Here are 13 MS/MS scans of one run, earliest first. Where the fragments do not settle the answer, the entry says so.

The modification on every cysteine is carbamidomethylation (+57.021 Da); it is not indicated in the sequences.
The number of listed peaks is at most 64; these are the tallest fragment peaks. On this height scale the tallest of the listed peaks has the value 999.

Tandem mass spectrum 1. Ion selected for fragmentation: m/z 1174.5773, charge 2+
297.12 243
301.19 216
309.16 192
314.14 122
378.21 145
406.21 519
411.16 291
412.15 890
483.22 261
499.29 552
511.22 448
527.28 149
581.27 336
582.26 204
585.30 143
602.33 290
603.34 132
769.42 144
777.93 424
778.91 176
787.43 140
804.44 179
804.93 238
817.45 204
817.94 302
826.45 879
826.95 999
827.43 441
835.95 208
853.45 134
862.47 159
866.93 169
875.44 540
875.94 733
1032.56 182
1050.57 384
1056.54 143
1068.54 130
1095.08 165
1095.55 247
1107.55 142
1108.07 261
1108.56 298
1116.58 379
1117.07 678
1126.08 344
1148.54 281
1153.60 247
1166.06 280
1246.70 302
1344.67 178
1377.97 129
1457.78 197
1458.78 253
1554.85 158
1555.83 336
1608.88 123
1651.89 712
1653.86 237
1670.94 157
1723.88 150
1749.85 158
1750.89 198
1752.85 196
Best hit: QGQDVAPPPNPVPQRTS[Phospho]PTGPK
How sure: 0.75
Alternatives: QGQDVAPPPNPVPQRT[Phospho]SPTGPK [0.10]
Ion assignments for the leading candidate: b3-NH3 = 297.12; y3 = 301.19; internal PPN = 309.16; b3 = 314.14; internal PPPN = 406.21; b4-H2O = 411.16; b4-NH3 = 412.15; y5 = 499.29; b5-NH3 = 511.22; b6-H2O = 581.27; b6-NH3 = 582.26; internal PPPNPV = 602.33; y15-H3PO4++ = 777.93; y16-H3PO4++ = 826.45; y16-H3PO4++ 13C = 826.95; y16-NH3++ = 866.93; y16++ = 875.44; y16++ 13C = 875.94; y10-H3PO4 = 1050.57; y10 = 1148.54; precursor-NH3++ = 1166.06; y12-H3PO4 = 1246.70; y12 = 1344.67; y14-H3PO4 = 1457.78; y14-H3PO4 13C = 1458.78; y15-H3PO4 = 1554.85; y16-H3PO4 = 1651.89; y16 = 1749.85

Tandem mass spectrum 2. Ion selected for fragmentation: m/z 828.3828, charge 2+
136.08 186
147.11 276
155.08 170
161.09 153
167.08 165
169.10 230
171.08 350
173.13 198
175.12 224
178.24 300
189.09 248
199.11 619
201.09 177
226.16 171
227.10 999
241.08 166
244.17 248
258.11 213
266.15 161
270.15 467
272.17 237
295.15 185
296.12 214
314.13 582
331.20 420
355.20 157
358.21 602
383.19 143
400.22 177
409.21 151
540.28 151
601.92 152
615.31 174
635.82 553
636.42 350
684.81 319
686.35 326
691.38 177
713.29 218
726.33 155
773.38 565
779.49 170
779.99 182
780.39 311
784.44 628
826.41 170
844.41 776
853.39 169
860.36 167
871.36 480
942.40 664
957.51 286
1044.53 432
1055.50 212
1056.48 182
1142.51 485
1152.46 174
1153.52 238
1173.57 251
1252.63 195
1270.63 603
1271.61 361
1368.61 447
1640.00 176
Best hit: TSVPESIASAGTGS[Phospho]PSK
How sure: 0.95
Molecular formula: C65H111N18O30P; Share of listed intensity explained: 57%
Ion assignments: y1 = 147.11; a2 = 161.09; b2-H2O = 171.08; b2 = 189.09; internal PE-CO = 199.11; internal PE = 227.10; b3-H2O = 270.15; internal PES-H2O = 296.12; internal PES = 314.13; y3 = 331.20; y4-H3PO4 = 400.22; y7-H3PO4 = 615.31; y14-H3PO4++ = 635.82; y14++ = 684.81; y8-H3PO4 = 686.35; y7 = 713.29; y9-H3PO4 = 773.38; y10-H3PO4 = 844.41; y9 = 871.36; y10 = 942.40; y11-H3PO4 = 957.51; y12-H3PO4 = 1044.53; y12 = 1142.51; y13-H3PO4 = 1173.57; y14-H3PO4 = 1270.63; y14 = 1368.61

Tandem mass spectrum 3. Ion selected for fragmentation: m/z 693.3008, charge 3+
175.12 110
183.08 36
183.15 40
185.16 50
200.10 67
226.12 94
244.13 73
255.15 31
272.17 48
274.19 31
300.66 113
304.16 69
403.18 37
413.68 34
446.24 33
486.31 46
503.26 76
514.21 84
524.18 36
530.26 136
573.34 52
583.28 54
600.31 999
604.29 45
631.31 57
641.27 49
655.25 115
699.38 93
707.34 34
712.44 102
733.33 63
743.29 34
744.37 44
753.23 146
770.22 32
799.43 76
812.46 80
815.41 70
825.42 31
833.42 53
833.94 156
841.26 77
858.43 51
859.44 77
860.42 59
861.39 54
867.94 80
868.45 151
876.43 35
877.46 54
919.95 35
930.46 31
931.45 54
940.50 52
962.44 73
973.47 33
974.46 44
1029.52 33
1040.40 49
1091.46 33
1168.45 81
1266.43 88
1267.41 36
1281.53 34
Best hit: [Gln->pyro-Glu]-QGS[Phospho]KECPGCAQLVPGPSSR
How sure: 0.90
Molecular formula: C81H133N26O32PS2; Share of listed intensity explained: 46%
Ion assignments: y1 = 175.12; internal AQ = 200.10; y6++ = 300.66; y4 = 446.24; y5 = 503.26; internal PGCAQ = 514.21; y6-NH3 = 583.28; y6 = 600.31; b12-H3PO4++ = 641.27; b6-H3PO4 = 655.25; y7 = 699.38; b6 = 753.23; y8 = 812.46; b10-H3PO4 = 1040.40; b11-H3PO4 = 1168.45; b11 = 1266.43; b12-H3PO4 = 1281.53

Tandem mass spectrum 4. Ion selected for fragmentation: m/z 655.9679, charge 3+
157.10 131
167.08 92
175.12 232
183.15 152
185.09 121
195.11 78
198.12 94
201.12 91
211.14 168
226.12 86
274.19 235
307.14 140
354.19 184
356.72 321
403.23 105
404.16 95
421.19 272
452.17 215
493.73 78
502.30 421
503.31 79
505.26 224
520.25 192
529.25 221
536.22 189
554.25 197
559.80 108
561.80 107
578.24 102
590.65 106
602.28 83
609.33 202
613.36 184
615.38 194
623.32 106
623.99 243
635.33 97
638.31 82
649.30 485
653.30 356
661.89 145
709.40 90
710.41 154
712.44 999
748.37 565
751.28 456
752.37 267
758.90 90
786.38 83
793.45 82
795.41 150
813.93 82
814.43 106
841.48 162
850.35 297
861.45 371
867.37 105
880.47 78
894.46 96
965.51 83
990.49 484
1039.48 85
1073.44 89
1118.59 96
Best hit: IVNGSGWVS[Phospho]Y[Phospho]QLLDVR
How sure: 0.45
Alternatives: IVNGS[Phospho]GWVS[Phospho]YQLLDVR [0.40]; IVNGS[Phospho]GWVSY[Phospho]QLLDVR [0.05]
Ion assignments for the leading candidate: y1 = 175.12; y3++ = 195.11; y2 = 274.19; y7++ = 493.73; y4 = 502.30; y5 = 615.38; b8-H2O = 795.41

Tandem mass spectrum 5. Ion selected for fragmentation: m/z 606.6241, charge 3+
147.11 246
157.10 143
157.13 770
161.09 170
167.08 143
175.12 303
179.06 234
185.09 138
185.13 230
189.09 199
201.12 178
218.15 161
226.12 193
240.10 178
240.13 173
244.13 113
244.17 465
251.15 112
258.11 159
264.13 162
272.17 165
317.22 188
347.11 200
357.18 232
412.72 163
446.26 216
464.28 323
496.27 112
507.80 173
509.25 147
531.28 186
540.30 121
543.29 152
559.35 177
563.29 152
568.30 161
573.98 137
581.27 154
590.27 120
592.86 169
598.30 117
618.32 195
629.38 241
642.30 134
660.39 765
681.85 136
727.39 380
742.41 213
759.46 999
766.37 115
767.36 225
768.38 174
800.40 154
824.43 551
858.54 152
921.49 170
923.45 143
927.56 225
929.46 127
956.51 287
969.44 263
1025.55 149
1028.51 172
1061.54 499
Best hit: ALSSGGSVAS[Phospho]PPPSPAMPK
How sure: 0.90
Molecular formula: C75H125N20O28PS; Share of listed intensity explained: 31%
Ion assignments: y1 = 147.11; a2 = 157.13; b2 = 185.13; internal GSV-H2O = 226.12; internal GSV = 244.13; y2 = 244.17; y8++ = 412.72; y11-H3PO4++ = 531.28; y5 = 543.29; internal PPSPAM = 581.27; y7 = 727.39; y17-H3PO4++ = 768.38; y8 = 824.43; y9 = 921.49; y11-H3PO4 = 1061.54

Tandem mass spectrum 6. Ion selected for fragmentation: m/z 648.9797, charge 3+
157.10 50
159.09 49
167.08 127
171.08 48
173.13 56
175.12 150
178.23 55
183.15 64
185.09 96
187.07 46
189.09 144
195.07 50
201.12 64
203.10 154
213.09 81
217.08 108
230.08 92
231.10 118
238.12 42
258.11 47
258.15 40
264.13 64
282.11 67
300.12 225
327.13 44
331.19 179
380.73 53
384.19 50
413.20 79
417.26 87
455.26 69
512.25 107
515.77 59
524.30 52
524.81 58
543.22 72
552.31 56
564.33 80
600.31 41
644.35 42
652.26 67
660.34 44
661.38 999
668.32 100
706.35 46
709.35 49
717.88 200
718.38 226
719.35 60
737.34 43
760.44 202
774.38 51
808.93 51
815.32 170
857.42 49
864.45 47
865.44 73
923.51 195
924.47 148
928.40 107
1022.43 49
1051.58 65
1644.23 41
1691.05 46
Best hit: TES[Phospho]LPSAQQYVPFGGKR
How sure: 0.95
Molecular formula: C83H130N23O29P; Share of listed intensity explained: 61%
Ion assignments: internal PS-CO = 157.10; internal PS-H2O = 167.08; y1 = 175.12; internal PS = 185.09; a2 = 203.10; b2-H2O = 213.09; b2 = 231.10; b3-H3PO4 = 300.12; y6++ = 331.19; y7++ = 380.73; internal PSAQ = 384.19; b4-H3PO4 = 413.20; y4 = 417.26; internal PSAQQ = 512.25; y5 = 564.33; y6-NH3 = 644.35; y12-H2O++ = 660.34; y6 = 661.38; b7-H3PO4 = 668.32; y13++ = 717.88; y13++ 13C = 718.38; y7 = 760.44; y15-H3PO4++ = 808.93; y8 = 923.51; b9 = 1022.43; y9 = 1051.58

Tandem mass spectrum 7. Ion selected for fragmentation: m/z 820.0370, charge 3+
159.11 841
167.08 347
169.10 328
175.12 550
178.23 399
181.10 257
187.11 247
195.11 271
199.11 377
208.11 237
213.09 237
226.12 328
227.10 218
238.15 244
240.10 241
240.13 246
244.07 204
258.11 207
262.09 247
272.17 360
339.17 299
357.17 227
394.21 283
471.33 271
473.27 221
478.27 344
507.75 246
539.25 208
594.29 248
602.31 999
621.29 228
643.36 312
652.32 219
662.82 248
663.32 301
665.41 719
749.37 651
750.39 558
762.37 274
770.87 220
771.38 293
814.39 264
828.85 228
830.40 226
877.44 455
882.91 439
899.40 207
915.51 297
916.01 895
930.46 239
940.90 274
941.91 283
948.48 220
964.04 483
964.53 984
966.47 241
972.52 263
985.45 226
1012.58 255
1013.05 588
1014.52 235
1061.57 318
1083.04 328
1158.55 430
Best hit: SVCTLQITDTT[Phospho]GSHQFPAMQR
How sure: 0.55
Alternatives: SVCTLQIT[Phospho]DTTGSHQFPAMQR [0.15]; SVCTLQITDT[Phospho]TGSHQFPAMQR [0.10]
Ion assignments for the leading candidate: a2 = 159.11; b2-H2O = 169.10; y1 = 175.12; b2 = 187.11; y8++ = 507.75; y5 = 602.31; y11-H3PO4++ = 621.29; y6 = 749.37; y14++ = 828.85; y7 = 877.44; y16-NH3++ = 940.90; y10 = 1158.55

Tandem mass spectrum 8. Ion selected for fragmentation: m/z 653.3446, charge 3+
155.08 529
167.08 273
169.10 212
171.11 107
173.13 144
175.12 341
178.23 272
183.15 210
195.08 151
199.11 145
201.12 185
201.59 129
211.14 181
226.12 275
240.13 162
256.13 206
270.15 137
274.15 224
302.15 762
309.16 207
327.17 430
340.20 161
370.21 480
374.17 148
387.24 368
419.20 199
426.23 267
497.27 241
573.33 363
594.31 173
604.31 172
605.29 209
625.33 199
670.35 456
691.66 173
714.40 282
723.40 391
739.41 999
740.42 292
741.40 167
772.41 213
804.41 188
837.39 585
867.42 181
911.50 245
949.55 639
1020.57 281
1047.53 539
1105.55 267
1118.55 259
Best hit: GPFLPASAVAPIPS[Phospho]PSNKK
How sure: 0.98
Molecular formula: C87H141N22O27P; Share of listed intensity explained: 64%
Ion assignments: b2 = 155.08; internal PA = 169.10; internal AV = 171.11; internal LP-CO = 183.15; internal LP = 211.14; internal PAS = 256.13; a3 = 274.15; b3 = 302.15; internal PASA = 327.17; y7-H3PO4++ = 370.21; y7++ = 419.20; internal PASAV = 426.23; internal PASAVA = 497.27; y5 = 573.33; b7 = 670.35; y15-H3PO4++ = 723.40; y7-H3PO4 = 739.41; b8 = 741.40; y15++ = 772.41; y7 = 837.39; b10 = 911.50; y9-H3PO4 = 949.55; y10-H3PO4 = 1020.57; y9 = 1047.53; y10 = 1118.55

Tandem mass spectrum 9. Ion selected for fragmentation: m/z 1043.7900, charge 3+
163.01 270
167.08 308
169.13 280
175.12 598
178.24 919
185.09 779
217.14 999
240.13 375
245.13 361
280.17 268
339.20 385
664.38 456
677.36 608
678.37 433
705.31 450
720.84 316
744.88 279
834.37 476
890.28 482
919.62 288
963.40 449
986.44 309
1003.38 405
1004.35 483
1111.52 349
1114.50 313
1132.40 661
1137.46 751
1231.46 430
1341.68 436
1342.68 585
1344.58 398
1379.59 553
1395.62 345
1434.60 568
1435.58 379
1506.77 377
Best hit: HQM[Oxidation]SCDDIEVLSTGTPLQQES[Phospho]PELYR
How sure: 0.90
Molecular formula: C127H202N35O51PS2; Share of listed intensity explained: 27%
Ion assignments: y1 = 175.12; y5 = 677.36; b7 = 890.28; b8 = 1003.38; b9 = 1132.40; b10 = 1231.46; y11-H3PO4 = 1341.68; y11-H3PO4 13C = 1342.68; b11 = 1344.58

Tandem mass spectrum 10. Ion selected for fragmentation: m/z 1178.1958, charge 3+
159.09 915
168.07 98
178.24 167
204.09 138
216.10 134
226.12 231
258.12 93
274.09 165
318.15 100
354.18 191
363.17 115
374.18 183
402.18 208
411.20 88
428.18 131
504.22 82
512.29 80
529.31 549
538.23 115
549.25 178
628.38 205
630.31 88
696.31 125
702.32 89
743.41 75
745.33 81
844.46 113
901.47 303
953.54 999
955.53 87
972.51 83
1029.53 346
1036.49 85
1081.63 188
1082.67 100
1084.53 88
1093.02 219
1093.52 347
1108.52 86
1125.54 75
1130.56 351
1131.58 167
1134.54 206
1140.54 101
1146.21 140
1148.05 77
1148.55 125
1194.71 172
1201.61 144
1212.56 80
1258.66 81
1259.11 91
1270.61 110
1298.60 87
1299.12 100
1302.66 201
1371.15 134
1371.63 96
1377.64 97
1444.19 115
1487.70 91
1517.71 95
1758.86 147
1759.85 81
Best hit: SGAWFFGSGPQQPS[Phospho]QDGTLSDTATGAGSEVPREK
How sure: 0.50
Alternatives: SGAWFFGSGPQQPSQDGTLS[Phospho]DTATGAGSEVPREK [0.20]; SGAWFFGSGPQQPSQDGT[Phospho]LSDTATGAGSEVPREK [0.15]
Ion assignments for the leading candidate: immonium W = 159.09; b3 = 216.10; internal PQ = 226.12; internal AW = 258.12; internal PQQ = 354.18; a4 = 374.18; b4 = 402.18; internal GPQQ = 411.20; y4-NH3 = 512.29; y4 = 529.31; b5 = 549.25; y5 = 628.38; b6 = 696.31; y7 = 844.46; y8 = 901.47; y9 = 972.51; y10 = 1029.53; y22-H3PO4++ = 1093.02; y22-H3PO4++ 13C = 1093.52; y11 = 1130.56; y12 = 1201.61; y13 = 1302.66; y15-NH3 = 1487.70; y18-NH3 = 1758.86

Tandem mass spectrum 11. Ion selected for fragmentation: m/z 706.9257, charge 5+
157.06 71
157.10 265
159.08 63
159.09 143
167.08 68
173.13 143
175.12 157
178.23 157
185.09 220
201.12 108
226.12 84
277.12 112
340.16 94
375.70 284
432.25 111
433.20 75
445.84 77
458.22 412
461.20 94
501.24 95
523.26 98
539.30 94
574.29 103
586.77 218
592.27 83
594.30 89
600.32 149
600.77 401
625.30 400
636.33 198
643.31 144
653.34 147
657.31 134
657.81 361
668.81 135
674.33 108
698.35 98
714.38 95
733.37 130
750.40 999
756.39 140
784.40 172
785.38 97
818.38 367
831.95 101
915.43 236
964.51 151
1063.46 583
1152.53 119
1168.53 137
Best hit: SPWGKLDPYDSSEDDKEY[Phospho]VGFATLPNQVHR
How sure: 0.15
Alternatives: SPWGKLDPYDS[Phospho]SEDDKEYVGFATLPNQVHR [0.15]; SPWGKLDPYDSS[Phospho]EDDKEYVGFATLPNQVHR [0.15]; SPWGKLDPY[Phospho]DSSEDDKEYVGFATLPNQVHR [0.10]
Ion assignments for the leading candidate: a2 = 157.10; immonium W = 159.09; b2-H2O = 167.08; y1 = 175.12; b2 = 185.09; internal PNQ = 340.16; y6++ = 375.70; y7++ = 432.25; y4 = 539.30; y5 = 653.34; y6-NH3 = 733.37; y6 = 750.40; b7 = 784.40

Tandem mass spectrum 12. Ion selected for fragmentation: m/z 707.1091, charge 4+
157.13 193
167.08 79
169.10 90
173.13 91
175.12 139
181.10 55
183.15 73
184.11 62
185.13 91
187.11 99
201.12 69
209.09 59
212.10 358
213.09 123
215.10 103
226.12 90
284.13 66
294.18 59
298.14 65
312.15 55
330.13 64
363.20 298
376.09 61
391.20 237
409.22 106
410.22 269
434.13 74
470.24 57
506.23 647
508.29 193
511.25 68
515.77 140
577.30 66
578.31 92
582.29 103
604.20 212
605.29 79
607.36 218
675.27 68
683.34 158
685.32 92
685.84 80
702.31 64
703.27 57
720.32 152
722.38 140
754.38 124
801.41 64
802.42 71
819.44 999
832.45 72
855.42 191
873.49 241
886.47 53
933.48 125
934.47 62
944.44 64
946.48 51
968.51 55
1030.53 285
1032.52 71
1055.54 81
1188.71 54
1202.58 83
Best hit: ALLDVLQRPLS[Phospho]PGNSESLTATANYSK
How sure: 0.80
Alternatives: ALLDVLQRPLSPGNS[Phospho]ESLTATANYSK [0.10]
Ion assignments for the leading candidate: a2 = 157.13; b2 = 185.13; y4 = 511.25; y5 = 582.29; y6 = 683.34; y7 = 754.38; y8 = 855.42; y9 = 968.51; y10 = 1055.54; b11-H3PO4 = 1188.71

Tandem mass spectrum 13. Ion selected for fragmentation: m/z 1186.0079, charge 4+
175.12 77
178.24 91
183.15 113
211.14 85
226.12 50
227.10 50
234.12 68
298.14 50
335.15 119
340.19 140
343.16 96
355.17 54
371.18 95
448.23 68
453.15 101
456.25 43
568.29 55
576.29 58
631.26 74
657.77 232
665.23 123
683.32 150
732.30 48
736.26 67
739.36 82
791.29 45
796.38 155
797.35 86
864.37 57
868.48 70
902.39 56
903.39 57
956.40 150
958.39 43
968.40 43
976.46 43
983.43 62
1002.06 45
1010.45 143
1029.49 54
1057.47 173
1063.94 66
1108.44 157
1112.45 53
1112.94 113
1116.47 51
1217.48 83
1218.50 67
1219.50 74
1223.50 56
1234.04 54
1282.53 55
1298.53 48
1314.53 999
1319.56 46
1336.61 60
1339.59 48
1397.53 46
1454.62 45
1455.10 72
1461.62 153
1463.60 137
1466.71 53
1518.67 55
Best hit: [Acetyl]-SRS[Phospho]PDAKEDPVECPLCMEPLEIDDINFFPCTCGYQICR
How sure: 0.75
Alternatives: [Acetyl]-S[Phospho]RSPDAKEDPVECPLCMEPLEIDDINFFPCTCGYQICR [0.15]
Ion assignments for the leading candidate: y1 = 175.12; internal PL-CO = 183.15; internal PL = 211.14; internal EP = 227.10; y2 = 335.15; internal EPL = 340.19; internal DIN = 343.16; b3-H3PO4 = 355.17; internal CPL = 371.18; y3 = 448.23; b3 = 453.15; y4 = 576.29; internal PLCME = 631.26; y10++ = 657.77; b5 = 665.23; internal PLEIDD = 683.32; b6 = 736.26; y5 = 739.36; y6 = 796.38; b7 = 864.37; b15++ = 902.39; y7 = 956.40; b9-H3PO4 = 1010.45; y8 = 1057.47; b9 = 1108.44; b18++ = 1112.45; b18++ 13C = 1112.94; y9 = 1217.48; y10 = 1314.53; y11 = 1461.62

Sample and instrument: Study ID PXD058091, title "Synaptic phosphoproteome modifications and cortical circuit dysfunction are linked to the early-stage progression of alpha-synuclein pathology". Sample species: Mus musculus. Mice were injected in the cortex or striatum with mouse alpha-synuclein preformed fibrils (PFFs) or monomeric alpha-synuclein as control to model early synucleinopathy. Phosphoproteomics of sensorimotor cortex homogenates 3 months post-injection compares PFF- versus monomer-injected animals for each injection site. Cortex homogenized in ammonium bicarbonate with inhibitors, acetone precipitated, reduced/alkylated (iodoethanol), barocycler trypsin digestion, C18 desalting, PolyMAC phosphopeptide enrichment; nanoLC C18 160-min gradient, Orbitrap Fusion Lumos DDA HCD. The protease here was trypsin. Fragmentation: HCD; instrument: Orbitrap Fusion Lumos.